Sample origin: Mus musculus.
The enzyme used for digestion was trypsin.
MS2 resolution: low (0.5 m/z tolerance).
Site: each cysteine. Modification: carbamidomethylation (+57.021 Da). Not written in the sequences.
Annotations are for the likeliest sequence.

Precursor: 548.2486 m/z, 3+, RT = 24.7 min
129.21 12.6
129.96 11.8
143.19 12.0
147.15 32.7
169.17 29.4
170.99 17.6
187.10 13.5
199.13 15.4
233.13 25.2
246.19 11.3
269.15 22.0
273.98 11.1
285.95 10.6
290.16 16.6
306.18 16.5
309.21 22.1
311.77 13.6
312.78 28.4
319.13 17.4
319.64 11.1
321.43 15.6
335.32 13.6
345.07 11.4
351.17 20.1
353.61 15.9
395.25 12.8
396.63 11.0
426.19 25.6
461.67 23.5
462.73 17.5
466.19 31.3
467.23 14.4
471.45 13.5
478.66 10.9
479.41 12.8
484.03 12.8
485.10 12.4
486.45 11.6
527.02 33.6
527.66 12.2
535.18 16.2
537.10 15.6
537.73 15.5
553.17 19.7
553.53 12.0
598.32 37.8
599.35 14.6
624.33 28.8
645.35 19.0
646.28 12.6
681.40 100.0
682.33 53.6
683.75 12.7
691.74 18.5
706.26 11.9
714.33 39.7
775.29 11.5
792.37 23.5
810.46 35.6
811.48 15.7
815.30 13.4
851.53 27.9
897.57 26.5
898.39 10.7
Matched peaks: 147.15 [y_1] | 466.19 [y_3] | 624.33 [y_5] | 681.40 [y_6] | 810.46 [y_7] | 897.57 [y_8] | 691.74 [y_12++] | 645.35 [b_5] | 815.30 [b_7-H2O] | 233.13 [a_2] | 682.33 [y_6 isotope] | 811.48 [y_7 isotope] | 898.39 [y_8 isotope]
Sequence: M(+15.99)LHSCTSEGSAYRK
Assignment confidence: near certain, 99%
Mods: oxidation on M1 | Calculated mass: 1641.7239 Da | Error: +0.0 ppm | Bonds covered: 8 of 13 | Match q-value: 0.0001 | From protein: Hepatocyte growth factor activator serine protease (Hgfac, Q9R098) | Residues: 115-128 | Precursor neutral mass: 1641.724 Da | Residues the ladder does not order: M1-L2, H3-C5, S10-A11, Y12-R13